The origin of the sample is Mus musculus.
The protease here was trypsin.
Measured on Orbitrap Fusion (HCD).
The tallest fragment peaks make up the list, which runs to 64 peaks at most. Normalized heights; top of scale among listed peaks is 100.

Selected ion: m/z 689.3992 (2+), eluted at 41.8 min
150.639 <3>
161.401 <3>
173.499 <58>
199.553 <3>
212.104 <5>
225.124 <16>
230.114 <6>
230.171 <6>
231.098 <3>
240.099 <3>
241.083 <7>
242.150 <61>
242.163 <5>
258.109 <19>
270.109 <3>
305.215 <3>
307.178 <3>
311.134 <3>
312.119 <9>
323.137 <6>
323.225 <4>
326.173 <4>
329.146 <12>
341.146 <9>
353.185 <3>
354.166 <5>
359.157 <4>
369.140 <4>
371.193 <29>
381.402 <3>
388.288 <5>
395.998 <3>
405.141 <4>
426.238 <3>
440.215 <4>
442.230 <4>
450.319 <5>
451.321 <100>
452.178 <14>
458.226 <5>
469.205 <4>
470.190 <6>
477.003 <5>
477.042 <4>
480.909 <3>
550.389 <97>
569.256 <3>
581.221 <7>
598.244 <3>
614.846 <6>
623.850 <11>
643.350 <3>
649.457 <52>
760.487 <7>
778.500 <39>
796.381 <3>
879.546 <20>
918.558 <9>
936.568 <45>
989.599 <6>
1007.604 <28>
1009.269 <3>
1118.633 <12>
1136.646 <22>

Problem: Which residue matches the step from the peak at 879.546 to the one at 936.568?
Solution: The residue matching the gap of 57.022 is glycine (G), residue mass 57.021.

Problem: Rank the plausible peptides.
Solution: {"IQEAGTEVVK[TMTpro]": "high, 99%"}

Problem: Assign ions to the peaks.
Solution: 451.32 y1; 550.39 y2; 242.15 b2; 649.46 y3; 936.57 y6; 778.50 y4; 371.19 b3; 1007.60 y7; 1136.65 y8; 879.55 y5; 258.11 internal-QE; 225.12 b2-NH3; 329.15 internal-QEA; 1118.63 y8-H2O; 623.85 y9-H2O^2; 918.56 y6-H2O; 760.49 y4-H2O; 989.60 y7-H2O; 230.11 internal-AGT; 354.17 b3-NH3; 212.10 internal-AGT-H2O; 442.23 b4; 359.16 internal-EAGT; 231.10 internal-TE; 240.10 internal-QE-H2O; 353.19 b3-H2O; 305.22 tag ion; 311.13 internal-QEA-H2O

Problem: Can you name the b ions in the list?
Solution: b2, b3 and b4.

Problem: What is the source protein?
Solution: Malate dehydrogenase, mitochondrial (Mdh2, P08249), residues 230 to 239.

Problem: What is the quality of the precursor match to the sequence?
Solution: Using the theoretical m/z of 689.3991, one obtains an error of +0.2 ppm.